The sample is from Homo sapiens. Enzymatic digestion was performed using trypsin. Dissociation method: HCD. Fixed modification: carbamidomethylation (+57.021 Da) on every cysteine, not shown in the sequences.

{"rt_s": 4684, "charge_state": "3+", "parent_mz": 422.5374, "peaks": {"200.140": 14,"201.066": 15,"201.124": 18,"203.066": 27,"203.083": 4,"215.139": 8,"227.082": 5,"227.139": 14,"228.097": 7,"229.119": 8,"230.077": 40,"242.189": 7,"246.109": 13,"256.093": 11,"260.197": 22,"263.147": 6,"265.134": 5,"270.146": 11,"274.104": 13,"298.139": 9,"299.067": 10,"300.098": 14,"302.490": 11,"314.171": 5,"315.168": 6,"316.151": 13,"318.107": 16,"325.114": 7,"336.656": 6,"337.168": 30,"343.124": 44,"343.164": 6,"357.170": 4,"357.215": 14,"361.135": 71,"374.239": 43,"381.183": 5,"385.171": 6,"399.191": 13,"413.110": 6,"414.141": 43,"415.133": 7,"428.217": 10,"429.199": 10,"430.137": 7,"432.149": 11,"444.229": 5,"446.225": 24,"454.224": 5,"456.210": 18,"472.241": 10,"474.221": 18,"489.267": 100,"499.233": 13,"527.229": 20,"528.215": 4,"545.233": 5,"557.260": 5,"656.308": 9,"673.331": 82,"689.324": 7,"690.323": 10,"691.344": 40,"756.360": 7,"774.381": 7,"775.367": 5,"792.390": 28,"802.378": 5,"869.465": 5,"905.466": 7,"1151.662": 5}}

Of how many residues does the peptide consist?
Residues: 11.

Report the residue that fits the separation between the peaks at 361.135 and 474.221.
Gap: 113.086 | Match: leucine or isoleucine (L/I) | Residue mass: 113.084

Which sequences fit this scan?
* SASDLTW(ox)DNLK: 0.90

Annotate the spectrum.
y4	489.267
y5-H2O	673.331
b4	361.135
b4-H2O	343.124
y3	374.239
int. DN	230.077
y5	691.344
y5-H2O(2+)	337.168
y6	792.390
int. SD	203.066
a5	446.225
y2	260.197
b5-H2O	456.210
int. DL-CO	201.124
b5	474.221
int. W(ox)D	318.107
y3-NH3	357.215
b3	246.109
int. SDL	316.151
int. ASD	274.104
int. W(ox)DN	432.149
int. ASD-H2O	256.093
y4-NH3	472.241
int. SDL-H2O	298.139
int. LT	215.139
int. DL	229.119
b3-H2O	228.097
y6-H2O	774.381
y2-H2O	242.189
y7	905.466
int. DNL	343.164
y6-NH3	775.367
b6-H2O	557.260
int. W(ox)DNL	545.233

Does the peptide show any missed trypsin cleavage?
The peptide contains none.